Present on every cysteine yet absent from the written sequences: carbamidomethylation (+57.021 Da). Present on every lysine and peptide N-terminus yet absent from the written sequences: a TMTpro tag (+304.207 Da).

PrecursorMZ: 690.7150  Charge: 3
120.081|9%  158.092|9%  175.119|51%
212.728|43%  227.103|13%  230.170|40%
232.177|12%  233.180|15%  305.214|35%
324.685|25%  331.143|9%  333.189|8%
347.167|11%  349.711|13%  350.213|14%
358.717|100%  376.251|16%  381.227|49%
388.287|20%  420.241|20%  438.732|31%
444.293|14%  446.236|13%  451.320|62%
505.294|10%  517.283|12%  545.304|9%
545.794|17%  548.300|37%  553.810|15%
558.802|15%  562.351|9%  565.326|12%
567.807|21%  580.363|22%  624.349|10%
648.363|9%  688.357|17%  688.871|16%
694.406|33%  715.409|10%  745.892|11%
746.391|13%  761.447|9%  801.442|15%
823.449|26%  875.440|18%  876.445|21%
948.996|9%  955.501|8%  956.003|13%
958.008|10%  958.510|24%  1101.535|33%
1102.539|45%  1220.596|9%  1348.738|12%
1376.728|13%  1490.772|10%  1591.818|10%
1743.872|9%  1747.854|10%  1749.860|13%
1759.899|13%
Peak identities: 451.320 y1, 580.363 y2, 694.406 y3, 823.449 y4, 420.241 b1, 517.283 b6++, 567.807 b7++, 624.349 b8++, 1376.728 b9, 688.871 b9++, 1490.772 b10, 745.892 b10++, 562.351 y2-H2O, 1348.738 y9-NH3, 688.357 b3-NH3, 801.442 b4-NH3, 558.802 b7-H2O++, 305.214 cleaved tag, 746.391 b10++ iso1
Likeliest peptide: DRELSQTLENEK (prob. 0.99)
Mods: only the fixed ones | Theoretical neutral mass: 2069.1250 Da | Error: -0.9 ppm | Share of listed intensity explained: 29% | Backbone bonds with an ion: 7 of 11 | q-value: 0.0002 | From protein: Golgin B1 (Golgb1, G3V6A8) | Position in protein: 1836-1847 | Taxon: Rattus norvegicus

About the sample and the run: The sample material stems from Rattus norvegicus. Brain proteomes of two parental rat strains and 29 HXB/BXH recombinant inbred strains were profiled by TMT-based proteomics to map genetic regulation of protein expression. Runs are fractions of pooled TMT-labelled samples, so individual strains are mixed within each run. Recorded for this sample: material: whole brain. Digest: trypsin. Instrument: Orbitrap Fusion, HCD.